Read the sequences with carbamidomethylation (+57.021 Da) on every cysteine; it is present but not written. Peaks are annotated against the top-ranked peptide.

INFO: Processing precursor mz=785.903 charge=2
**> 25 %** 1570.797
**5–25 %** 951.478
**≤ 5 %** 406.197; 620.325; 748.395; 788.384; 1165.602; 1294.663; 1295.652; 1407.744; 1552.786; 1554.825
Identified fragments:
- 951.478: y8
- 1165.602: y9 +K[+86.0368]
- 1294.663: y10 +E
- 1407.744: y11 +L
- 406.197: b3 +YLE
- 620.325: b4 +K[+86.0368]
- 1570.797: precursor
Putative IDs:
  YLEK[+86.0368]GFEDEVKK (40%)
Observed mass: 1569.791 Da

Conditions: The sample is from Mus musculus. Conditions of this sample: material: kidney. Digested with trypsin. Analysis was carried out on timsTOF Pro. The software merged each recognised isotope cluster into one peak at charge 1.